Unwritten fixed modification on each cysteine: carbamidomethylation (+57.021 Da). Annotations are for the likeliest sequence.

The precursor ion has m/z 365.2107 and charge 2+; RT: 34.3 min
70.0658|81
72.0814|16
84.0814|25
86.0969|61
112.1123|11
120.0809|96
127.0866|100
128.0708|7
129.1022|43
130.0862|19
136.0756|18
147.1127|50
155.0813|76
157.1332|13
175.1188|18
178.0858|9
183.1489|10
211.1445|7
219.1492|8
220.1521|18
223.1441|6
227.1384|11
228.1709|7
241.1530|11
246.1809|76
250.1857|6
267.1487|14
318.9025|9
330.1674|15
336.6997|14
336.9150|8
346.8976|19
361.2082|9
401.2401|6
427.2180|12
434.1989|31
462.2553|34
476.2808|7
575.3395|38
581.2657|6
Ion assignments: y1 +K = 147.1127, y2 +V = 246.1809, y3 +D = 361.2082, y4 +T = 462.2553, y5 +L = 575.3395, y6^2+ +P = 336.6997, b2 +GP = 155.0813, y1-H2O = 129.1022, y1-NH3 = 130.0862, y2-H2O = 228.1709, a2 = 127.0866, int(PL-CO) = 183.1489, int(PL) = 211.1445, int(LTD) = 330.1674, int(PLTD) = 427.2180, Imm-P = 70.0658, Imm-V = 72.0814, Imm-K-NH3 = 84.0814, Imm-L/I = 86.0969
Ranked matches:
1. GPLTDVK: 0.99
Modifications: none
Calculated monoisotopic mass: 728.4069 Da
Mass error: -0.0 ppm
Intensity explained: 68%
Bond coverage: 6 of 6
From protein: MICOS complex subunit Mic25 (Chchd6, Q91VN4)
Residues: 100-106
Organism: Mus musculus
Observed mass: 728.407 Da
Residues the ladder does not order: none

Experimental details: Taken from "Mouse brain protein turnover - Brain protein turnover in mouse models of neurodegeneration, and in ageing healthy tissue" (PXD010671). Sample from Mus musculus. Sample conditions: medium: heavy lysine (13C6-lysine) diet. Digest: trypsin. MS instrument: Q Exactive | fragmentation: HCD.